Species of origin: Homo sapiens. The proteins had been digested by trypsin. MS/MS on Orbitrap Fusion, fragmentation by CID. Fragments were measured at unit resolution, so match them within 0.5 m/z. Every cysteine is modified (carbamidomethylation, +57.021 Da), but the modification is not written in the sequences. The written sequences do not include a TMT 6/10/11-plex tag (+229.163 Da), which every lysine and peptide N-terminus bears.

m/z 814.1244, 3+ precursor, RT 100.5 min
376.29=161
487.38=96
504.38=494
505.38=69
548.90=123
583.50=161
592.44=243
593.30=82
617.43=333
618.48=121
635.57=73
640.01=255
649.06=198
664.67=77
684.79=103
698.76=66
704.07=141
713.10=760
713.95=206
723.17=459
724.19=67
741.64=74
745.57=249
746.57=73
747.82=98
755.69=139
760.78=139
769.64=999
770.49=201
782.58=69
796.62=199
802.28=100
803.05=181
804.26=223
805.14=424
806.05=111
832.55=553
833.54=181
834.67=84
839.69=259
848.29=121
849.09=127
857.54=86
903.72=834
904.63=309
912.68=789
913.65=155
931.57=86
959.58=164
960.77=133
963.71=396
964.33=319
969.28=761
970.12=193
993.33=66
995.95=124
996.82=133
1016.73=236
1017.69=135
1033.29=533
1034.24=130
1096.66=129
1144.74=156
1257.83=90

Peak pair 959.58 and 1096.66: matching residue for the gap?
The distance between the peaks is 137.08, which fits the residue mass of histidine (H), 137.06.

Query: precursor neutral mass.
Applying (m/z − 1.00728) × 3 yields 2439.351 Da.

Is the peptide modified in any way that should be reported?
No, none to report.

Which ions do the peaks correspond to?
376.29 y(1); 504.38 y(2); 617.43 y(3); 745.57 y(4); 832.55 y(5); 1016.73 y(7); 1144.74 y(8); 1257.83 y(9); 741.64 y(11)^2+; 959.58 b(7); 1096.66 b(8); 548.90 b(8)^2+; 592.44 b(9)^2+; 649.06 b(10)^2+; 713.10 b(11)^2+; 769.64 b(12)^2+; 805.14 b(13)^2+; 912.68 b(15)^2+; 969.28 b(16)^2+; 1033.29 b(17)^2+; 640.01 b(10)-18^2+; 704.07 b(11)-18^2+; 839.69 b(14)-18^2+; 931.57 a(7); 487.38 b(2) or y(2)-17; 903.72 y(6) or b(15)-18^2+; 505.38 y(2) iso1; 618.48 y(3) iso1; 746.57 y(4) iso1; 833.54 y(5) iso1; 1017.69 y(7) iso1

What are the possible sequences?
EQLSSANHSLQLASQIQK (0.99)

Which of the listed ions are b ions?
b7, b8, b9, b10, b11, b12, b13, b15, b16 and b17.

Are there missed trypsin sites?
None present.

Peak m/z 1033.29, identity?
The ion b(17)^2+ accounts for m/z 1033.29: the first 17 residues (EQLSSANHSLQLASQIQ), charge 2+.

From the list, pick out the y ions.
y1, y2, y3, y4, y5, y7, y8, y9 and y11.